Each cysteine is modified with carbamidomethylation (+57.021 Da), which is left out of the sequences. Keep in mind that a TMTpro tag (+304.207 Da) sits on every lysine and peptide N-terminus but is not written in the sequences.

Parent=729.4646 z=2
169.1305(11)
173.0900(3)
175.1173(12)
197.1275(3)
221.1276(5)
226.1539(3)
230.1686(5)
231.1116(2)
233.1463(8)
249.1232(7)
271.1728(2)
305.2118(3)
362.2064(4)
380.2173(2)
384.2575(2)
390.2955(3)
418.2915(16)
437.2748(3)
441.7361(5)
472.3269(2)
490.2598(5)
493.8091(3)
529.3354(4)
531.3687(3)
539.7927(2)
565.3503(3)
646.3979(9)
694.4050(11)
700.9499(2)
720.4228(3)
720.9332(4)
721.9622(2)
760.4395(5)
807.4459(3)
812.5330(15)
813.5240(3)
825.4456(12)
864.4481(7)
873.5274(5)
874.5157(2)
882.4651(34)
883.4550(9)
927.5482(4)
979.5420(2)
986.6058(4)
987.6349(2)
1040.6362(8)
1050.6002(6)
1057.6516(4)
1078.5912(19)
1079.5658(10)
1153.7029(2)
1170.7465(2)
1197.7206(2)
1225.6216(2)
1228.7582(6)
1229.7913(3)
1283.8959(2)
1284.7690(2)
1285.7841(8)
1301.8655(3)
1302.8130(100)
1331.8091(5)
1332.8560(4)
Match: LLDNLLALIR
Probability: 0.99
Not ruled out: nothing close
Modified residues: only the fixed ones
Precursor mass error: -10.7 ppm
Share of listed intensity explained: 22%
Bond coverage: 9 of 9
Order not fixed by the main ion series: none
Peak annotations: 175.1173 -> y1, 271.1728 -> y2-NH3, 305.2118 -> whole tag, 384.2575 -> y3-NH3, 390.2955 -> a1, 418.2915 -> b1, 472.3269 -> y4, 531.3687 -> b2, 646.3979 -> b3, 760.4395 -> b4, 812.5330 -> y7, 873.5274 -> b5, 927.5482 -> y8, 986.6058 -> b6, 1040.6362 -> y9, 1057.6516 -> b7, 1153.7029 -> b8-NH3, 1170.7465 -> b8
Looks chimeric with: IFEMGPVFTL (2+), giving 233.1463 -> y2, 380.2173 -> y3, 694.4050 -> b3, 825.4456 -> b4, 882.4651 -> b5

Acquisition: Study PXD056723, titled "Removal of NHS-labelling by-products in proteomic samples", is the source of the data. The study's record names Homo sapiens and Bos taurus. Sample conditions: strain: Expi293; material: cell line tryptic peptides; treatment: Tris quench. Digest: trypsin. Peptides were fragmented with HCD and the spectra were recorded on Orbitrap Ascend.